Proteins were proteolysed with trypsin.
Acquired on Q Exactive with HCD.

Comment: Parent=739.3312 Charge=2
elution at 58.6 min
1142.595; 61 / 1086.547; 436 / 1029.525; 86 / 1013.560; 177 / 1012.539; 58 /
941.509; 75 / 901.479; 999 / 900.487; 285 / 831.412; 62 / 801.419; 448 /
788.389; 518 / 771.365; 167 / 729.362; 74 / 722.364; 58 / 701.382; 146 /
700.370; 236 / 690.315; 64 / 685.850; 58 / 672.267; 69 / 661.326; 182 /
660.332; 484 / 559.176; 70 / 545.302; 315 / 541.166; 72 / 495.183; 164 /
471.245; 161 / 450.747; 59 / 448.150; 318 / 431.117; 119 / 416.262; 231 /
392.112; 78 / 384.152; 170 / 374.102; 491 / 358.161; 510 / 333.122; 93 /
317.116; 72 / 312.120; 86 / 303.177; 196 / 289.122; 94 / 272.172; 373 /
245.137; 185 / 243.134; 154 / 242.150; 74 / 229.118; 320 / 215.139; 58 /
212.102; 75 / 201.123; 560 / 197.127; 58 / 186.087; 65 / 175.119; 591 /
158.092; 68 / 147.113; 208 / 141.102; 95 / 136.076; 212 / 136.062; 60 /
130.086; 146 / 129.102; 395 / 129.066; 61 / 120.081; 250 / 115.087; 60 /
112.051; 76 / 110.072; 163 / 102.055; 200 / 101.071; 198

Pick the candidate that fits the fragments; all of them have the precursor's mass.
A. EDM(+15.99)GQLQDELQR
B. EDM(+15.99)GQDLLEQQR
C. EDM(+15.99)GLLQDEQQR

Option A.

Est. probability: 99%
Marked peaks:
ion	m/z
imm. Q	101.071
a1+	102.055
y1-NH3+	158.092
y1+	175.119
internal-GQ	186.087
internal-EL-CO	215.139
internal-QL	242.150
internal-EL	243.134
y2+	303.177
internal-M(+15.99)GQ	333.122
internal-DEL	358.161
b3-H2O+	374.102
b3+	392.112
y3+	416.262
b4-H2O+	431.117
internal-DM(+15.99)GQ	448.150
y4+	545.302
b5-H2O+	559.176
y5+	660.332
b6-H2O+	672.267
y6-NH3+	771.365
y6+	788.389
y7+	901.479
y8+	1029.525
y9+	1086.547